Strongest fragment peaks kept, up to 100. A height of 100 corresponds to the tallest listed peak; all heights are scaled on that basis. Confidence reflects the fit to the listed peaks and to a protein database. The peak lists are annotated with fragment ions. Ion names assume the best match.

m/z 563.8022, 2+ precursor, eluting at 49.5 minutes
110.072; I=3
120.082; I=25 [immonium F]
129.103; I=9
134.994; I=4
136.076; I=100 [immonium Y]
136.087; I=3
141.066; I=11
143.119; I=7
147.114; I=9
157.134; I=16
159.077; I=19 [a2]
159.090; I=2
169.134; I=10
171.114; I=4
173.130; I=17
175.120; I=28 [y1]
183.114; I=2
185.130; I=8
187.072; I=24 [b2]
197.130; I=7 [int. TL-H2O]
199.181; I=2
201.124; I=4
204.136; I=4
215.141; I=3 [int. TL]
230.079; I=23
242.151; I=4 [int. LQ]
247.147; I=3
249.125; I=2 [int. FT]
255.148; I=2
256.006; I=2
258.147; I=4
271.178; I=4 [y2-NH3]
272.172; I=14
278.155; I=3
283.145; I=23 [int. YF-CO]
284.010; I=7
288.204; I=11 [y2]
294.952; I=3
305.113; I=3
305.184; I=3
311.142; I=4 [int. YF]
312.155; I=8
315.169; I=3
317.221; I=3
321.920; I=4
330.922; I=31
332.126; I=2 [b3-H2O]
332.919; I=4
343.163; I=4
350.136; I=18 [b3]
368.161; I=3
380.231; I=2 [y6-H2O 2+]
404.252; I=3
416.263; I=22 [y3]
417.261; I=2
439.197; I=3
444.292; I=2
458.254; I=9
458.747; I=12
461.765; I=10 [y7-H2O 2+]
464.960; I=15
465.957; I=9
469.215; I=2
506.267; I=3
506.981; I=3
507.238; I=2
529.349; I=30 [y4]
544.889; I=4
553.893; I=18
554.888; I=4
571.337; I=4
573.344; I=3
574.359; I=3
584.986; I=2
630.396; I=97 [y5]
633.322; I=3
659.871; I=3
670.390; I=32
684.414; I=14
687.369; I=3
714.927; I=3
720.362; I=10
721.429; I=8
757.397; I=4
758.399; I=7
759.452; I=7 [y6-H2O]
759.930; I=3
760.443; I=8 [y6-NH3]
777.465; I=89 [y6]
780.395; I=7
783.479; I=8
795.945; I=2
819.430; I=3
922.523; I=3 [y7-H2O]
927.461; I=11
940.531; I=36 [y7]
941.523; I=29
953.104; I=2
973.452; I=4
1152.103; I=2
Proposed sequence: GEYFTLQIR (very high)
Theoretical neutral mass: 1125.5819 Da
Precursor mass error: +7.1 ppm
Matched intensity: 53%
Organism: Homo sapiens
Measured neutral mass: 1125.590 Da
Order taken from the database: G1-E2

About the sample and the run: Organism of origin: Homo sapiens. Fragmentation technique: HCD.